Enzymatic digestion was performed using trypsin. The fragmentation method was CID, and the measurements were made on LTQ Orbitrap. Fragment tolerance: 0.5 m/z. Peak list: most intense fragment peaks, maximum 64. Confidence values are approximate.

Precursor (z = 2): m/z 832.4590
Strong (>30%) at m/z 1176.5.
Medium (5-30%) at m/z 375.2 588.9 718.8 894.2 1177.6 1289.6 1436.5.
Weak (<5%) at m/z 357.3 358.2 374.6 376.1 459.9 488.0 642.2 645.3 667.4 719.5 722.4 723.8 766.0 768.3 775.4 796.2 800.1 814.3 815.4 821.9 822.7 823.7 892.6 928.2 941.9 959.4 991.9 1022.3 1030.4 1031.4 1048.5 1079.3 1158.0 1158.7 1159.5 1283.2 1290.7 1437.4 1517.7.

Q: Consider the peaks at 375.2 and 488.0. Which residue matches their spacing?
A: The spacing of 112.8 matches leucine or isoleucine (L/I), whose residue mass is 113.1.

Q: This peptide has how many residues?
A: 15 residues in total.

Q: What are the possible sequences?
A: NIFIPGKGDVIEYAK (99%)

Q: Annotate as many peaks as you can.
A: 1176.5 [y11], 375.2 [b3], 1177.6 [y11 13C], 588.9 [y11(2+)], 718.8 [y13(2+)], 1289.6 [y12], 1436.5 [y13], 894.2 [y8], 645.3 [y12(2+)], 488.0 [b4], 1079.3 [y10], 722.4 [y6], 376.1 [b3 13C], 1290.7 [y12 13C], 1437.4 [y13 13C]

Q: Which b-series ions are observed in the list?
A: b3 and b4.